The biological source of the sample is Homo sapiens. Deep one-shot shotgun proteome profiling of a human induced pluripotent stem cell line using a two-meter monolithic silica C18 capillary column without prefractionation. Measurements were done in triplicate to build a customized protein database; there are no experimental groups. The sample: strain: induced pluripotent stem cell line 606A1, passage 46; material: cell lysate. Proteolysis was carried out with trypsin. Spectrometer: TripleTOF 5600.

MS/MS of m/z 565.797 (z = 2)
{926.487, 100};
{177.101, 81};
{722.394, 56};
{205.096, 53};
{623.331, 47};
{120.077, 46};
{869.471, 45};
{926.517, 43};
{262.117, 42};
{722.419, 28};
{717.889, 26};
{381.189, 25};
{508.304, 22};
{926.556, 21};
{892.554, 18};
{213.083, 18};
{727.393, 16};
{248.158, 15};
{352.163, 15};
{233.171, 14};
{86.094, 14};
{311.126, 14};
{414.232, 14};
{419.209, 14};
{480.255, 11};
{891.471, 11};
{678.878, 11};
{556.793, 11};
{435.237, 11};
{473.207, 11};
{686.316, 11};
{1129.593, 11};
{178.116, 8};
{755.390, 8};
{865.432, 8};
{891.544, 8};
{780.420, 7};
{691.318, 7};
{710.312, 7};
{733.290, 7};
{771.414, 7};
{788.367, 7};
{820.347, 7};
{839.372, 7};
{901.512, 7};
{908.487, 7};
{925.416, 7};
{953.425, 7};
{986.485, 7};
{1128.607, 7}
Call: GFGFVDFLTK, firm, 99%
PTMs: none | Formula: C56H79N11O14 | Calculated mass: 1129.5808 Da | Explained intensity: 54% | Backbone bonds with an ion: 6 of 9 | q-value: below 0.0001 | Species: Homo sapiens | Order not fixed by the main ion series: G1-F2, F7-L8, T9-K10
What each peak is: y8 at 926.487 | a2 at 177.101 | b2 at 205.096 | y5 at 623.331 | imm. F at 120.077 | y7 at 869.471 | b3 at 262.117 | y6 at 722.419 | y4 at 508.304 | y2 at 248.158 | int. FGF at 352.163 | imm. L/I at 86.094 | p-H2O++ at 556.793 | y7++ at 435.237 | b8-H2O at 865.432 | y8-H2O at 908.487